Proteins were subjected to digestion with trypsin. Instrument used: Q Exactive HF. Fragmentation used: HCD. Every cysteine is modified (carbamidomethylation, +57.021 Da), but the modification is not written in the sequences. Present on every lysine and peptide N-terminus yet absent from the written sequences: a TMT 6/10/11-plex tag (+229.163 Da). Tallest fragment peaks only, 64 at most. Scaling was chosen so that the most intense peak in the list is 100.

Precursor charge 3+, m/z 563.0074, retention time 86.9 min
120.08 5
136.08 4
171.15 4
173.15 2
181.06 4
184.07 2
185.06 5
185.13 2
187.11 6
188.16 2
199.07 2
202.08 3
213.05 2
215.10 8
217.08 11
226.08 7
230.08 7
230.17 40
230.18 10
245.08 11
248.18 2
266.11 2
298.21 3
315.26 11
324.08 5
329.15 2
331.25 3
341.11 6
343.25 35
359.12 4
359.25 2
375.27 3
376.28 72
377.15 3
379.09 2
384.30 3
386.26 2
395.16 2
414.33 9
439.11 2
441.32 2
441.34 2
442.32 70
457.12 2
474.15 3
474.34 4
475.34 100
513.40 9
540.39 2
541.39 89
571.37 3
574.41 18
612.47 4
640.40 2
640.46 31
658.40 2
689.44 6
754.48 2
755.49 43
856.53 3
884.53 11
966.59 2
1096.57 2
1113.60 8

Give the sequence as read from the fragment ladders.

Precursor: m/z 563.0074; charge: 3+; neutral mass: 1686.000 Da.

The y-ion series, read from the C-terminus, with a start of 19.018 (water plus a proton):
y1 376.28: +357.26 = K(+229.16)
y2 475.34: +99.06 = V
y3 574.41: +99.07 = V
y4 689.44: +115.03 = D
Mass difference, last y ion to MH+: 997.57 = a gap of unknown composition

b series, read from the N-terminus, beginning at a proton (1.007):
b1 343.25: +342.24 = L/I with the terminal +229.16
b2 442.32: +99.07 = V
b3 541.39: +99.07 = V
b4 640.46: +99.07 = V
b5 755.49: +115.03 = D
b6 884.53: +129.04 = E
b8 1113.60: +229.07 = possibly D + N (order not shown)
What is left from the last b ion to MH+ less water: 555.40 = a gap of unknown composition

The complement of y 689.44 lies 114.04 from b 884.53: N

The spectrum matches LVVVDENDVVK, whose calculated mass is 1685.997 Da. The steps do not tell L from I, so the letters chosen there are not shown by the ladders.

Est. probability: 99%
Ions assigned: 187.11 is int(VD-CO) | 202.08 is int(ND-CO) | 215.10 is int(VD) | 217.08 is int(DE-CO) | 230.08 is int(ND) | 230.17 is whole tag | 245.08 is int(DE) | 298.21 is int(VVV) | 315.26 is a1+ | 329.15 is int(NDV) | 341.11 is int(DEN-H2O) | 343.25 is b1+ | 359.12 is int(DEN) | 359.25 is y1-NH3+ | 376.28 is y1+ | 414.33 is a2+ | 442.32 is b2+ | 474.15 is int(DEND) | 475.34 is y2+ | 513.40 is a3+ | 541.39 is b3+ | 574.41 is y3+ | 612.47 is a4+ | 640.46 is b4+ | 689.44 is y4+ | 755.49 is b5+ | 856.53 is a6+ | 884.53 is b6+ | 1096.57 is b8-NH3+ | 1113.60 is b8+